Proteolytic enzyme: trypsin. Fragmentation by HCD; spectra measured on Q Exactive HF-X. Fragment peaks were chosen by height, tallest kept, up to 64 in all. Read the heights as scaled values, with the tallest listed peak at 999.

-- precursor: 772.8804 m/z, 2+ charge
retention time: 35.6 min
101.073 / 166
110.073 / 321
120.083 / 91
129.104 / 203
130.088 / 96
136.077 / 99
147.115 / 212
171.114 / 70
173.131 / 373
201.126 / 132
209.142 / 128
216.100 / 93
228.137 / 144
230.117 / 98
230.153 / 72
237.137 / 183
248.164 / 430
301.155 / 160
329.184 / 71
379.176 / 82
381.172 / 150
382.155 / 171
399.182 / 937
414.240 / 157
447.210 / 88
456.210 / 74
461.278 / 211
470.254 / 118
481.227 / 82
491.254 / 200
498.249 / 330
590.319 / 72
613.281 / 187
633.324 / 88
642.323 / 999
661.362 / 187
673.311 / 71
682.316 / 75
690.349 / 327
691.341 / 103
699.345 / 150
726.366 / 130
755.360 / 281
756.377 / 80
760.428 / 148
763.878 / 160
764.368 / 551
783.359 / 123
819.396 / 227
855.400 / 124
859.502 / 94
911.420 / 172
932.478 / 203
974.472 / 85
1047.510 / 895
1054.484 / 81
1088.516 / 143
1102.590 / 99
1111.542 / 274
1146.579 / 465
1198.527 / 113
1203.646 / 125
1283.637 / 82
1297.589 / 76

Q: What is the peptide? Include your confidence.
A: FNHVDLEGGDNVTK, probability 0.99

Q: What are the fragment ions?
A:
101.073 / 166 unknown
110.073 / 321 imm(H)
120.083 / 91 imm(F)
129.104 / 203 y1-H2O
130.088 / 96 y1-NH3
136.077 / 99 unknown
147.115 / 212 y1
171.114 / 70 unknown
173.131 / 373 internal-VT-CO
201.126 / 132 internal-VT
209.142 / 128 internal-HV-CO
216.100 / 93 unknown
228.137 / 144 unknown
230.117 / 98 unknown
230.153 / 72 y2-H2O
237.137 / 183 internal-HV
248.164 / 430 y2
301.155 / 160 unknown
329.184 / 71 unknown
379.176 / 82 unknown
381.172 / 150 b3-H2O
382.155 / 171 b3-NH3
399.182 / 937 b3
414.240 / 157 unknown
447.210 / 88 unknown
456.210 / 74 unknown
461.278 / 211 y4
470.254 / 118 a4
481.227 / 82 b4-NH3
491.254 / 200 unknown
498.249 / 330 b4
590.319 / 72 unknown
613.281 / 187 b5
633.324 / 88 y6
642.323 / 999 y12++
661.362 / 187 unknown
673.311 / 71 unknown
682.316 / 75 unknown
690.349 / 327 y7
691.341 / 103 unknown
699.345 / 150 y13++
726.366 / 130 b6
755.360 / 281 unknown
756.377 / 80 unknown
760.428 / 148 unknown
763.878 / 160 p-H2O++
764.368 / 551 p-NH3++
783.359 / 123 unknown
819.396 / 227 y8
855.400 / 124 unknown
859.502 / 94 unknown
911.420 / 172 unknown
932.478 / 203 y9
974.472 / 85 unknown
1047.510 / 895 y10
1054.484 / 81 unknown
1088.516 / 143 unknown
1102.590 / 99 unknown
1111.542 / 274 unknown
1146.579 / 465 y11
1198.527 / 113 b11
1203.646 / 125 unknown
1283.637 / 82 y12
1297.589 / 76 b12

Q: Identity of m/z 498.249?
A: The peak at m/z 498.249 is assigned to b4, which represents the first 4 residues (FNHV), charge 1+.

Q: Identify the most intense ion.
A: m/z 642.323 is assigned as y12++, that is, the last 12 residues (HVDLEGGDNVTK), charge 2+.

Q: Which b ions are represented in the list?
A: b3, b4, b5, b6, b11 and b12.